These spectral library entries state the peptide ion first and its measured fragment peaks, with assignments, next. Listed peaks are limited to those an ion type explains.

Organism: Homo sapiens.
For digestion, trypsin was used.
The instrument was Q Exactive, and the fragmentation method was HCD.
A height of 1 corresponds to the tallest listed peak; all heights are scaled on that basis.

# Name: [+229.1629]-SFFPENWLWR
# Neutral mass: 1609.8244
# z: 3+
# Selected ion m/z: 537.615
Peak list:
464.271	1.00 "b2"
611.339	0.77 "b3"
120.081	0.50 "immonium F"
317.202	0.50 "b1"
583.344	0.41 "a3"
159.092	0.38 "immonium W"
436.276	0.37 "a2"
175.119	0.27 "y1"
474.282	0.26 "y3"
774.405	0.26 "y5"
361.198	0.21 "y2"
660.361	0.19 "y4"
230.170	0.17 "cleaved tag"
344.172	0.16 "y2-NH3"
227.102	0.12 "int(PE)"
446.260	0.12 "b2-H2O"
837.435	0.11 "b5"
903.446	0.11 "y6"
289.207	0.10 "a1"
199.108	0.10 "int(PE-CO)"
273.134	0.10 "int(NW-CO)"
1000.501	0.09 "y7"
301.130	0.07 "int(NW)"
341.146	0.07 "int(PEN)"
983.469	0.06 "y7-NH3"
951.482	0.06 "b6"
886.417	0.06 "y6-NH3"
272.176	0.06 "int(WL-CO)"
158.092	0.06 "y1-NH3"
457.254	0.06 "y3-NH3"
757.380	0.05 "y5-NH3"
809.439	0.05 "a5"
885.439	0.05 "y6-H2O"
300.170	0.05 "int(WL)"
414.214	0.04 "int(NWL)"
Confidence in the match: 0.99

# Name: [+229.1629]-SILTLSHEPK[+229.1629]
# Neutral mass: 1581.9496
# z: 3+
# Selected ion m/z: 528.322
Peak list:
473.328	1.00 "y2"
376.275	0.40 "y1"
644.417	0.40 "b4"
230.170	0.35 "cleaved tag"
844.533	0.30 "b6"
543.369	0.24 "b3"
430.285	0.19 "b2"
757.501	0.19 "b5"
826.524	0.18 "b6-H2O"
626.406	0.15 "b4-H2O"
173.128	0.11 "int(LS-CO)"
225.098	0.11 "int(SH)"
739.487	0.11 "b5-H2O"
317.202	0.09 "b1"
602.371	0.07 "y3"
584.358	0.07 "y3-H2O"
197.103	0.07 "int(SH-CO)"
239.113	0.06 "int(HE-CO)"
816.538	0.05 "a6"
402.290	0.05 "a2"
201.123	0.05 "int(LS)"
267.109	0.03 "int(HE)"
491.300	0.03 "b7++"
354.141	0.02 "int(SHE)"
555.823	0.02 "b8++"
249.098	0.02 "int(HE-H2O)"
739.432	0.02 "y4"
183.113	0.02 "int(LS-H2O)"
Confidence in the match: 0.99

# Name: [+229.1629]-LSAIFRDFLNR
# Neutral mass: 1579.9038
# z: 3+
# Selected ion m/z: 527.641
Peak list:
501.323	1.00 "b3"
120.081	0.69 "immonium F"
549.314	0.63 "y4"
175.119	0.61 "y1"
516.805	0.54 "b7++"
430.286	0.47 "b2"
614.407	0.45 "b4"
664.341	0.39 "y5"
230.170	0.35 "cleaved tag"
950.484	0.31 "y7-NH3"
272.135	0.22 "y2-NH3"
473.327	0.21 "a3"
590.339	0.19 "b8++"
1221.637	0.19 "y10-NH3"
343.254	0.16 "b1"
289.162	0.15 "y2"
703.899	0.15 "b10++"
803.417	0.15 "y6-NH3"
619.835	0.14 "y10++"
315.259	0.14 "a1"
459.292	0.13 "b6++"
1015.578	0.12 "b7-NH3"
586.412	0.12 "a4"
158.092	0.11 "y1-NH3"
1063.564	0.11 "y8-NH3"
402.247	0.11 "y3"
483.312	0.10 "b3-H2O"
521.964	0.10 "precursor-NH3+++"
532.288	0.10 "y4-NH3"
647.316	0.09 "y5-NH3"
412.275	0.08 "b2-H2O"
233.164	0.07 "int(IF-CO)"
761.475	0.07 "b5"
385.220	0.07 "y3-NH3"
261.159	0.06 "int(IF)"
272.160	0.04 "int(SAI)"
Confidence in the match: 0.99